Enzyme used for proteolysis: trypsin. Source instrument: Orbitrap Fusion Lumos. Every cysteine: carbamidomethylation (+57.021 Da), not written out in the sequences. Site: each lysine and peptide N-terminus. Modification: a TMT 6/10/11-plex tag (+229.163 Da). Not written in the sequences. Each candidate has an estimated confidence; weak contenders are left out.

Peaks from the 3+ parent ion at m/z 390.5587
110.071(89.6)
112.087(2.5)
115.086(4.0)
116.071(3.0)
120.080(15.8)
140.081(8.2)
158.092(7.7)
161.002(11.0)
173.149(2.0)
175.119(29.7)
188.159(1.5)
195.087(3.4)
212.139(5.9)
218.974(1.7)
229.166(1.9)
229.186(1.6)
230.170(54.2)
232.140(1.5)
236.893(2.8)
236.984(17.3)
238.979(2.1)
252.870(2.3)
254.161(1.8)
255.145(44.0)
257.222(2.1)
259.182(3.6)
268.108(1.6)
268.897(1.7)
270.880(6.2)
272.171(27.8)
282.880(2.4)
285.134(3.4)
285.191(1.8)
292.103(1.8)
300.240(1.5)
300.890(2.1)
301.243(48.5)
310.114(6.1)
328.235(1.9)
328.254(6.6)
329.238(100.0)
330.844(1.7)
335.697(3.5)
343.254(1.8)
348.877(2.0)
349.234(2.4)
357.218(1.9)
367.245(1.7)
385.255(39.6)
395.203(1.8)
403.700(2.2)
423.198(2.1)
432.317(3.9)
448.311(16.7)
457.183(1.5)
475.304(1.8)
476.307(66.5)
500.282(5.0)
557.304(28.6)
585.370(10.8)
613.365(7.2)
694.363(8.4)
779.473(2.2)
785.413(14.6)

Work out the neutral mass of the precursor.
Applying (m/z − 1.00728) × 3 yields 1168.654 Da.

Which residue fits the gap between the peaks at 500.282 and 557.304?
gap=57.022; residue=glycine (G); residue mass=57.021

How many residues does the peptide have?
It has 8 residues.

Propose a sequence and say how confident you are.
VFHGDIPR, probability 0.99

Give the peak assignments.
H immonium (110.071), R-NH3 immonium (112.087), F immonium (120.080), y1-NH3 (158.092), y1 (175.119), int. HG (195.087), intact tag (230.170), y2-H2O (254.161), y2-NH3 (255.145), y2 (272.171), int. FH (285.134), a1 (301.243), int. HGD (310.114), b1 (329.238), b4++ (335.697), y3-H2O (367.245), y3 (385.255), int. HGDI (423.198), a2 (448.311), int. FHGD (457.183), b2 (476.307), y4 (500.282), y5 (557.304), a3 (585.370), b3 (613.365), y6 (694.363), b5 (785.413)